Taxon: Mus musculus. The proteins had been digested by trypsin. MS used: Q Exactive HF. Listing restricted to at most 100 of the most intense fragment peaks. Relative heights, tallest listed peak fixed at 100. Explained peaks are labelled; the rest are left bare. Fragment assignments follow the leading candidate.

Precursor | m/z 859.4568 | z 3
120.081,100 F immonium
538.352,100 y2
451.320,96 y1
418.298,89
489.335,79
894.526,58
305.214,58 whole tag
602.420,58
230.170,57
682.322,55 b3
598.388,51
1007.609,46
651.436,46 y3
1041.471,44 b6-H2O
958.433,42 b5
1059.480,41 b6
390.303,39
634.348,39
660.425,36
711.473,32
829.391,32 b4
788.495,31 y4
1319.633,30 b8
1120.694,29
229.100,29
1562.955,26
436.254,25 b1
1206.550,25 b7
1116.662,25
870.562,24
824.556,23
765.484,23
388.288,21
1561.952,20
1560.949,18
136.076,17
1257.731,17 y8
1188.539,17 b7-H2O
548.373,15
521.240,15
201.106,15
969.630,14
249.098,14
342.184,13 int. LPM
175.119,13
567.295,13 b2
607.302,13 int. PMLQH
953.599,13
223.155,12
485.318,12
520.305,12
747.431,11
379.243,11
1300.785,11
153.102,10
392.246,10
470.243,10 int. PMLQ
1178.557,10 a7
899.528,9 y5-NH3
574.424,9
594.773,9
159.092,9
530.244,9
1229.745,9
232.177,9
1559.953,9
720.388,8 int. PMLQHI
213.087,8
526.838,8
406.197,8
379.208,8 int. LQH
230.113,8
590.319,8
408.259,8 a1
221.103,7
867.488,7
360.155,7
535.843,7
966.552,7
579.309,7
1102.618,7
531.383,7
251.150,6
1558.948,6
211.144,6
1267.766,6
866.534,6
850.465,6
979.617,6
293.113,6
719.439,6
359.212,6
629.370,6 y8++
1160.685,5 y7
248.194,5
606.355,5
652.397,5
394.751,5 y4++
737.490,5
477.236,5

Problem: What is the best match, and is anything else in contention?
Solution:
1. [TMTpro]-MMDFETFLPMLQHISK[TMTpro]	99%
Probable second peptide in the scan: [TMTpro]-IAIYELLFK[TMTpro], charge 2, m/z 859.54; its peaks: 489.335 = b2 | 598.388 = y2 | 602.420 = b3 | 711.473 = y3 | 765.484 = b4 | 824.556 = y4 | 894.526 = b5 | 953.599 = y5 | 1007.609 = b6 | 1116.662 = y6 | 1120.694 = b7 | 1229.745 = y7 | 1267.766 = b8 | 1300.785 = y8